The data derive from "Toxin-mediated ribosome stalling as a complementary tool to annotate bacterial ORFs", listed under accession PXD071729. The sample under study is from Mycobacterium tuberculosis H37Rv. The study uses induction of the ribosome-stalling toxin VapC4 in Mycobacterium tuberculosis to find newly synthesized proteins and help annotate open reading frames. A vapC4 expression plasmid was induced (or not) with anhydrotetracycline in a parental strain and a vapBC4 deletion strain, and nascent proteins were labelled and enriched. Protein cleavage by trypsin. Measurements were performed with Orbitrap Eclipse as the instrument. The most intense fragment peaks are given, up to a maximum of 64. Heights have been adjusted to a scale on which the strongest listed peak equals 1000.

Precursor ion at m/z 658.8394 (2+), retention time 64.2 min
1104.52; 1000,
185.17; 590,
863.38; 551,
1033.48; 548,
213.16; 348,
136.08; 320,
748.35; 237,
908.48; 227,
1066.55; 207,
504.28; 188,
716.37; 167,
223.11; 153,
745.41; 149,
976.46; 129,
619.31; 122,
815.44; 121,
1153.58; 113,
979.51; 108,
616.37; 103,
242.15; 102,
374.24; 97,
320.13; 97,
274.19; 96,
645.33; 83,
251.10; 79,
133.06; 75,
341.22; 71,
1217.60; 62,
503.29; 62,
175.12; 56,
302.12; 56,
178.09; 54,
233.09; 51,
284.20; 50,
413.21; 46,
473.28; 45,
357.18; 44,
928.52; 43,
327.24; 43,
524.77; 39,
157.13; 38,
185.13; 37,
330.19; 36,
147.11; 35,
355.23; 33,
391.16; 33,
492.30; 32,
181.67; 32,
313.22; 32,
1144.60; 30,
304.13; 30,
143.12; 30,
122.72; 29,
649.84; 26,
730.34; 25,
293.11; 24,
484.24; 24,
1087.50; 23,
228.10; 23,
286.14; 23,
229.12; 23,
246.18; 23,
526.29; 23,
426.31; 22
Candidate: VLAGLDEDTEVR
ID confidence: high
Other contenders: n/a
Modified residues: none
Elemental formula: C55H93N15O22
Explained intensity: 60%
Bonds covered: 10 of 11
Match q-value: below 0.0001
Organism: Mycobacterium tuberculosis
Marked peaks:
1104.52; 1000 y10,
185.17; 590 a2,
863.38; 551 y7,
1033.48; 548 y9,
213.16; 348 b2,
136.08; 320 ?,
748.35; 237 y6,
908.48; 227 ?,
1066.55; 207 ?,
504.28; 188 y4,
716.37; 167 ?,
223.11; 153 ?,
745.41; 149 ?,
976.46; 129 y8,
619.31; 122 y5,
815.44; 121 ?,
1153.58; 113 ?,
979.51; 108 ?,
616.37; 103 ?,
242.15; 102 int. LAG,
374.24; 97 ?,
320.13; 97 ?,
274.19; 96 y2,
645.33; 83 ?,
251.10; 79 ?,
133.06; 75 ?,
341.22; 71 b4,
1217.60; 62 y11,
503.29; 62 ?,
175.12; 56 y1,
302.12; 56 ?,
178.09; 54 ?,
233.09; 51 ?,
284.20; 50 b3,
413.21; 46 ?,
473.28; 45 ?,
357.18; 44 int. AGLD,
928.52; 43 ?,
327.24; 43 ?,
524.77; 39 ?,
157.13; 38 int. LA-CO,
185.13; 37 int. LA,
330.19; 36 ?,
147.11; 35 ?,
355.23; 33 int. LAGL,
391.16; 33 ?,
492.30; 32 ?,
181.67; 32 ?,
313.22; 32 a4,
1144.60; 30 ?,
304.13; 30 ?,
143.12; 30 ?,
122.72; 29 ?,
649.84; 26 prec-H2O++,
730.34; 25 y6-H2O,
293.11; 24 ?,
484.24; 24 ?,
1087.50; 23 y10-NH3,
228.10; 23 ?,
286.14; 23 int. GLD,
229.12; 23 int. LD,
246.18; 23 ?,
526.29; 23 ?,
426.31; 22 ?
Likely co-fragmented peptide: YSSAYELEGAVK [z=2] - 147.11 [y1], 246.18 [y2], 251.10 [b2], 374.24 [y4], 503.29 [y5], 616.37 [y6], 745.41 [y7], 908.48 [y8], 979.51 [y9], 1066.55 [y10], 1153.58 [y11]